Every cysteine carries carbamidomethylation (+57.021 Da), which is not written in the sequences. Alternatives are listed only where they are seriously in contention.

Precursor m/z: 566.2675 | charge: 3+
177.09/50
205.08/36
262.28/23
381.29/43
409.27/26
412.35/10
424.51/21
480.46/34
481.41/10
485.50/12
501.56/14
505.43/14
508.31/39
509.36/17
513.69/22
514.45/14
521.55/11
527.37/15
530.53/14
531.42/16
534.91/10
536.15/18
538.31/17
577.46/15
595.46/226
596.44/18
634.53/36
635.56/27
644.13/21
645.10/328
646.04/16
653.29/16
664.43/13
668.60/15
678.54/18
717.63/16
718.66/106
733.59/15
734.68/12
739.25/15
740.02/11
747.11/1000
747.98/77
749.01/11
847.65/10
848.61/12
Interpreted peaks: 513.69 = y(9)^2; 595.46 = y(10)^2 +Y; 645.10 = y(11)^2 +V; 718.66 = y(12)^2 +F; 747.11 = y(13)^2 +G; 205.08 = b(2) +GF; 262.28 = b(3) +G; 409.27 = b(4) +F; 508.31 = b(5) +V; 634.53 = b(11)-H2O^2; 177.09 = a(2); 381.29 = a(4); 509.36 = b(5)+i
Peptide: GFGFVYFQSHDAADK(+8.01), 0.99
Modified residues: a heavy SILAC label on K15; Theoretical neutral mass: 1695.7773 Da; Precursor mass error: +2.0 ppm; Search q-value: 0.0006; From protein: Heterogeneous nuclear ribonucleoprotein A0 (Hnrnpa0, Q9CX86); Protein positions: 140-154; Protein's organism: Mus musculus; Neutral mass: 1695.781 Da

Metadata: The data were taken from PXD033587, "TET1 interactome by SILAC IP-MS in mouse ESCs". Derived from Mus musculus. Experimental condition: material: embryonic stem cells; silac mix: empty vector IP (light) vs Tet1 FLAG IP (heavy). The protease here was trypsin. Acquired on LTQ Orbitrap Velos with CID. Fragment m/z values are accurate only to about 0.5.